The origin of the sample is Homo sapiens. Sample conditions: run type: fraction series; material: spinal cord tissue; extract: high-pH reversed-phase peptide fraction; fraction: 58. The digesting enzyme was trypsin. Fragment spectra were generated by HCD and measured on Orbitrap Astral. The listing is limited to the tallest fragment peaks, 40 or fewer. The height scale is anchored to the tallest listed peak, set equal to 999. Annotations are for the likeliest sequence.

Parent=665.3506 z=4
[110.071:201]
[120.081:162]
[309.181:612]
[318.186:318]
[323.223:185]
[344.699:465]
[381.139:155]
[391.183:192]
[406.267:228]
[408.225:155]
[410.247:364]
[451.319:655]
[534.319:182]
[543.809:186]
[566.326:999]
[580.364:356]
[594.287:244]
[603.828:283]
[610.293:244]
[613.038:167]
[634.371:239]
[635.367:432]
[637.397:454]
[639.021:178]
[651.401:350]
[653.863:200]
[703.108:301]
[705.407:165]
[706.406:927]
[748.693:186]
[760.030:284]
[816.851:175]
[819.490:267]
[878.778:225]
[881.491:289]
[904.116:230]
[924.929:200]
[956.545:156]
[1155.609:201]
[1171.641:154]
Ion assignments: 451.319 [y(1)], 534.319 [b(2)], 580.364 [y(2)], 634.371 [y(3)-NH3], 635.367 [b(3)], 651.401 [y(3)], 653.863 [y(9)++], 706.406 [b(4)], 819.490 [b(5)], 881.491 [y(5)]
ID: (tmtpro)-TQTAIASEDMPNTLTEAEK(tmtpro) [high]
Mods: a TMTpro tag on the N-terminus and a TMTpro tag on K19
Elemental formula: C100[13C]14H190N24[15N]4O41S
Calculated monoisotopic mass: 2657.3715 Da
Share of listed intensity explained: 33%
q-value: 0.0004
Protein match: Spectrin beta chain, non-erythrocytic 1 (SPTBN1, Q01082)
Location: 1081-1099
Order taken from the database: T1-Q2, A6-M10, P11-L14, T15-E16